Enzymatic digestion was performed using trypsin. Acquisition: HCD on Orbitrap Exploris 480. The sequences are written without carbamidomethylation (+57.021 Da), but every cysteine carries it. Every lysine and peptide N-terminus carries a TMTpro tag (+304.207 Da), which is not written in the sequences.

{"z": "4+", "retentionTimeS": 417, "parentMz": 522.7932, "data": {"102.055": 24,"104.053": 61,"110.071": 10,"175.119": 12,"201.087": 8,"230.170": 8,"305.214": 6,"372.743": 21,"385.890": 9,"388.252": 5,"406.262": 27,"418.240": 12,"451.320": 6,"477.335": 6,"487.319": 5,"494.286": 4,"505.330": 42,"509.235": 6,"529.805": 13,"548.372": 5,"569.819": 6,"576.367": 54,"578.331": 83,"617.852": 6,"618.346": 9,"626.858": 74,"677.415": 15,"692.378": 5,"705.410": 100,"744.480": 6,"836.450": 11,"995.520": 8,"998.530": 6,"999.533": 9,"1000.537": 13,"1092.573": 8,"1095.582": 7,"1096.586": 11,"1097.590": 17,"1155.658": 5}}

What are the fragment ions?
175.119: y1 | 744.480: y3 | 372.743: y3++ | 494.286: y5++ | 529.805: y6++ | 1155.658: y7 | 578.331: y7++ | 385.890: y7+++ | 626.858: y8++ | 418.240: y8+++ | 692.378: y9++ | 406.262: b1 | 505.330: b2 | 576.367: b3 | 705.410: b4 | 836.450: b5 | 569.819: y7-NH3++ | 617.852: y8-H2O++ | 618.346: y8-NH3++ | 487.319: b2-H2O | 477.335: a2 | 548.372: a3 | 677.415: a4 | 201.087: int. AE | 509.235: int. PPAQD | 102.055: imm. E | 104.053: imm. M | 110.071: imm. H | 305.214: tag ion

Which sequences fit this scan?
TVAEMPPAQDHKR
Probability: 0.99
Alternative assignments: none

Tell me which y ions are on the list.
y1, y3, y5, y6, y7, y8 and y9.

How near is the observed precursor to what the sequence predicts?
Referenced to the computed m/z of 522.7933, the error is -0.3 ppm.